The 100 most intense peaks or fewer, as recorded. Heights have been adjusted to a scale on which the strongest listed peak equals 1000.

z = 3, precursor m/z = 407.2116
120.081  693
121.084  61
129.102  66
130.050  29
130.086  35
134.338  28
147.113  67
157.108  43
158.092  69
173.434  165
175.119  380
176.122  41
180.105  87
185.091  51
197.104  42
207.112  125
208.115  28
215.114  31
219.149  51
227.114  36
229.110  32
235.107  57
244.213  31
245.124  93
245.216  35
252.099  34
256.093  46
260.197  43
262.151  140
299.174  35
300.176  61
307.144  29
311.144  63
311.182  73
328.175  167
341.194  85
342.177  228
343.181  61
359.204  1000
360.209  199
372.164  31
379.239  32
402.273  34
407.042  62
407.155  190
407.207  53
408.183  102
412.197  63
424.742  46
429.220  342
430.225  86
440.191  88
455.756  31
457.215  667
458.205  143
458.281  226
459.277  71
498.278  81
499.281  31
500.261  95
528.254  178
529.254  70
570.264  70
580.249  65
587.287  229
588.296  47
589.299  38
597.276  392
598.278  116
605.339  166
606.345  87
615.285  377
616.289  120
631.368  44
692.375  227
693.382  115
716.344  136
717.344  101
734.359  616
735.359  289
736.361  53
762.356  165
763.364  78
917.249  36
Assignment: RGNEASFVPSR - 99%
Modified residues: none
Theoretical neutral mass: 1218.6105 Da
Precursor error: +2.0 ppm
Intensity explained: 79%
Cleavages seen: 8 of 10
From protein: Myosin-11 (Myh11, O08638)
Organism: Mus musculus
Measured neutral mass: 1218.613 Da
Order taken from the database: R1-N3
Ions assigned: imm F = 120.081; imm F 13C = 121.084; y1-H2O = 157.108; y1-NH3 = 158.092; y1 = 175.119; y1 13C = 176.122; y3²⁺ = 180.105; PS internal = 185.091; b2-NH3 = 197.104; SF-CO internal = 207.112; SF-CO internal 13C = 208.115; b4²⁺ = 229.110; SF internal = 235.107; y2-NH3 = 245.124; y2 = 262.151; a3 = 300.176; b3-NH3 = 311.144; b3 = 328.175; y3-H2O = 341.194; y3-NH3 = 342.177; y3-NH3 13C = 343.181; y3 = 359.204; y3 13C = 360.209; a4 = 429.220; a4 13C = 430.225; b4-NH3 = 440.191; b4 = 457.215; y4 = 458.281; a5 = 500.261; b5 = 528.254; b5 13C = 529.254; a6 = 587.287; b6-H2O = 597.276; b6-H2O 13C = 598.278; y5 = 605.339; y5 13C = 606.345; b6 = 615.285; b6 13C = 616.289; y6 = 692.375; y6 13C = 693.382; a7 = 734.359; a7 13C = 735.359; a7 13C2 = 736.361; b7 = 762.356; b7 13C = 763.364

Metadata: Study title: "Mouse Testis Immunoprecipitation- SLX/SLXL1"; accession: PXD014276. Derived from Mus musculus. Experimental condition: material: testis lysate; treatment: SLX/SLXL1 antibody immunoprecipitation. Digestion: trypsin. The fragments were produced by HCD.